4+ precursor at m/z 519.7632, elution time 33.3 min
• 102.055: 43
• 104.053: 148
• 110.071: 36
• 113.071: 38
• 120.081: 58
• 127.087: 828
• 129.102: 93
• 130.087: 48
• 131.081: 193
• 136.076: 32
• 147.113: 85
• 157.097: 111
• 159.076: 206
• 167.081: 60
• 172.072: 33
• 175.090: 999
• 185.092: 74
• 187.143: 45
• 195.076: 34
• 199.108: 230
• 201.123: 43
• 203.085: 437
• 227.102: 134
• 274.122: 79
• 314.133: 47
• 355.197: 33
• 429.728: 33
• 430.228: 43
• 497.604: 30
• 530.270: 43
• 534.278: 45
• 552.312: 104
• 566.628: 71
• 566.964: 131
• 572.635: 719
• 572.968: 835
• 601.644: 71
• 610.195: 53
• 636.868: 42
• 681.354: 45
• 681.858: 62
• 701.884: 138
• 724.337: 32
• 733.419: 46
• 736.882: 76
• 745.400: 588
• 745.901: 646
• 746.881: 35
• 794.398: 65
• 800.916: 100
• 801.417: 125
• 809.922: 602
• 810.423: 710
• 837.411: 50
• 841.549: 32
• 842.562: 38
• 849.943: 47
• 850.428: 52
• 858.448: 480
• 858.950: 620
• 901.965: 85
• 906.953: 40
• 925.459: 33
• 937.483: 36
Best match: AMASPESGLEVRDRMWLK
How sure: confident, 99%
Alternative assignments: -
Mods: none | Molecular formula: C89H146N26O27S2 | Calculated monoisotopic mass: 2075.0292 Da | Error: -2.7 ppm | Explained intensity: 81% | Cleavages seen: 9 of 17 | Protein: Segment polarity protein dishevelled homolog DVL-3 (DVL3, Q92997) | Residues: 418-435 | Organism: Homo sapiens | Neutral mass: 2075.024 Da | Order not shown by the fragments: A1-M2, G8-E10, V11-D13, R14-L17
Peak identities:
• 102.055: 43 E immonium
• 104.053: 148 M immonium
• 110.071: 36 unassigned
• 113.071: 38 unassigned
• 120.081: 58 unassigned
• 127.087: 828 unassigned
• 129.102: 93 y1-H2O
• 130.087: 48 y1-NH3
• 131.081: 193 int. AS-CO
• 136.076: 32 unassigned
• 147.113: 85 y1
• 157.097: 111 int. SP-CO
• 159.076: 206 int. AS
• 167.081: 60 int. SP-H2O
• 172.072: 33 unassigned
• 175.090: 999 a2
• 185.092: 74 int. SP
• 187.143: 45 unassigned
• 195.076: 34 unassigned
• 199.108: 230 int. PE-CO
• 201.123: 43 unassigned
• 203.085: 437 b2
• 227.102: 134 int. PE
• 274.122: 79 b3
• 314.133: 47 int. SPE
• 355.197: 33 unassigned
• 429.728: 33 unassigned
• 430.228: 43 unassigned
• 497.604: 30 unassigned
• 530.270: 43 unassigned
• 534.278: 45 unassigned
• 552.312: 104 y8 2+
• 566.628: 71 unassigned
• 566.964: 131 unassigned
• 572.635: 719 y14 3+
• 572.968: 835 y14 3+ isotope
• 601.644: 71 y15 3+
• 610.195: 53 unassigned
• 636.868: 42 unassigned
• 681.354: 45 unassigned
• 681.858: 62 unassigned
• 701.884: 138 y11 2+
• 724.337: 32 unassigned
• 733.419: 46 y5
• 736.882: 76 y12-NH3 2+
• 745.400: 588 y12 2+
• 745.901: 646 y12 2+ isotope
• 746.881: 35 unassigned
• 794.398: 65 unassigned
• 800.916: 100 y13-H2O 2+
• 801.417: 125 y13-H2O 2+ isotope
• 809.922: 602 y13 2+
• 810.423: 710 y13 2+ isotope
• 837.411: 50 unassigned
• 841.549: 32 unassigned
• 842.562: 38 unassigned
• 849.943: 47 y14-NH3 2+
• 850.428: 52 unassigned
• 858.448: 480 y14 2+
• 858.950: 620 y14 2+ isotope
• 901.965: 85 y15 2+
• 906.953: 40 unassigned
• 925.459: 33 unassigned
• 937.483: 36 y16 2+

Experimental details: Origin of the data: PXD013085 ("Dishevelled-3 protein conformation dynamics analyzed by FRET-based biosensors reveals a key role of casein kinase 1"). The origin of the sample is Homo sapiens. The study examines how casein kinase 1 epsilon (CK1ε) controls the conformation of Dishevelled-3 (DVL3) in the Wnt pathway. For mass spectrometry, FLAG-DVL3 was overexpressed in HEK293 cells with or without the studied kinase, immunoprecipitated and gel-separated, and the DVL3 band was analysed for protein identification and phosphosites. Conditions of this sample: strain: HEK293; material: immunoprecipitated FLAG-DVL3 gel band from cells; genotype: FLAG-DVL3 overexpression; extract: in-gel trypsin/chymotrypsin digest, unenriched; method: nanoLC-MS/MS DDA HCD, 65 min gradient. Digestion of the proteins employed trypsin. Fragmentation technique: HCD.